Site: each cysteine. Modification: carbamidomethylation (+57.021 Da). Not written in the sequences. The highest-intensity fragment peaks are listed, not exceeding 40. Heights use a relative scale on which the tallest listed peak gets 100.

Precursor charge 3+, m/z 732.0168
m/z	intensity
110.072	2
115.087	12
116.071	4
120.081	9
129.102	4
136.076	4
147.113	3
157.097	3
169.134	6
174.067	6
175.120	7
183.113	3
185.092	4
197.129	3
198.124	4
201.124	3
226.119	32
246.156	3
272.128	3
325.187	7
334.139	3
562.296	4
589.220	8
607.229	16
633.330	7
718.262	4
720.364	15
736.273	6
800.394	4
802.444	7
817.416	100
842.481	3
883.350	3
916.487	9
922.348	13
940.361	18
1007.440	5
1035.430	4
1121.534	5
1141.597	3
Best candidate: DGVPVDEFGLPQVPSAAQTSR, carrying an aluminium ion in place of three protons (+23.958 Da) at an undetermined site
Confidence in the match: 90%
Not ruled out: n/a
Observed mass: 2193.029 Da
Peak assignments: y8+ (817.416); internal-PQ (226.119); b9+ (940.361); b6+ (607.229); y7+ (720.364); b9-H2O+ (922.348); Imm-F (120.081); y9+ (916.487); b6-H2O+ (589.220); internal-PQV (325.187); y6+ (633.330); y1+ (175.120); b7+ (736.273); internal-VP-CO (169.134); internal-GV-CO (129.102); b10-H2O+ (1035.430); b7-H2O+ (718.262); y8-NH3+ (800.394); internal-PQ-CO (198.124); internal-PS (185.092); y5+ (562.296); b3+ (272.128); internal-GV (157.097); internal-VP (197.129); b8+ (883.350); internal-EFG (334.139); y11+ (1141.597)

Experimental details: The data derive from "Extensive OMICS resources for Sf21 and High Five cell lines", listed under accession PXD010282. Species in the dataset: Spodoptera frugiperda and Trichoplusia ni. Sample details: strain: Sf21; material: cells; extract: tryptic peptides, high pH reversed-phase prefractionated; method: MaxQuant Andromeda peak list, HCD FTMS. The proteins were cleaved with trypsin. Fragments with a clear isotope pattern were recalculated as singly charged ions.